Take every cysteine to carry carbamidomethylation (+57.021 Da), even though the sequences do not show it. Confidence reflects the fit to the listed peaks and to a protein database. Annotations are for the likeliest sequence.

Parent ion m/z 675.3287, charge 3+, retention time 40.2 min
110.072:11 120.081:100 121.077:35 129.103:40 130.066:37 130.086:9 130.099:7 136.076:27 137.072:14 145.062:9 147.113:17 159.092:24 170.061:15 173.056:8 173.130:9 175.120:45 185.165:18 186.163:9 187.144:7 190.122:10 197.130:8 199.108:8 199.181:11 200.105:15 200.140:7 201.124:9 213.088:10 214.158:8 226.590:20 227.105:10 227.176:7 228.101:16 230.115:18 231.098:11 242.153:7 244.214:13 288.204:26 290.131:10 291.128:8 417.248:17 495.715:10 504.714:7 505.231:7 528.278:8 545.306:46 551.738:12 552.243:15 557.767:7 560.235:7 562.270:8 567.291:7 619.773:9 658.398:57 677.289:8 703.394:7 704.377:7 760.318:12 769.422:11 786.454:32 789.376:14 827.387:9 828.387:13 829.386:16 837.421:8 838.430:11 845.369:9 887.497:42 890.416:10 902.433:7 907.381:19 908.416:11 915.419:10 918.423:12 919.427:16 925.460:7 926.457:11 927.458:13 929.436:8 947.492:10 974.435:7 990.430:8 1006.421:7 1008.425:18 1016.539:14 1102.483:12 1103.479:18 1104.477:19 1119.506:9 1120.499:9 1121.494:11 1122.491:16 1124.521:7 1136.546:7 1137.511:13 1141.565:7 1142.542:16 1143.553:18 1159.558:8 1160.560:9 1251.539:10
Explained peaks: 120.081 (imm F), 145.062 (a2), 173.056 (b2), 175.120 (y1), 288.204 (y2), 417.248 (y3), 495.715 (b10-H2O++), 504.714 (b10++), 528.278 (y4-NH3), 545.306 (y4), 560.235 (b11-H2O++), 619.773 (b12++), 658.398 (y5), 760.318 (b8), 769.422 (y6-NH3), 786.454 (y6), 887.497 (y7), 907.381 (b9), 926.457 (y16++), 990.430 (b10-H2O), 1008.425 (b10), 1016.539 (y8)
Proposed peptides: {"N(+0.98)GTEKDGGFTETQLQELR": 0.98}
Elemental formula: C84H134N24O34
Theoretical neutral mass: 2022.9494 Da
Precursor error: +7.3 ppm
Intensity explained: 35%
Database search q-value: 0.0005
Stretches of unproven order: N1-G2, T3-G8

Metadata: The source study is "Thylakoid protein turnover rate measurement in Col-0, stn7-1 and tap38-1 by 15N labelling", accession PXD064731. The material is from Arabidopsis thaliana. The study asks how state transitions affect thylakoid protein turnover in Arabidopsis. In vivo 15N labelling was used to measure turnover rates in wild type Col-0 and in stn7-1 and tap38-1 knockout mutants, which are locked in State I and State II respectively. Only two wild-type runs, at labelling time points T0 and T1, are present here. Experimental condition: strain: Col-0; genotype: wild type; treatment: 15N metabolic labelling. The protease used was trypsin. Fragmentation: HCD; instrument: Orbitrap Exploris 240.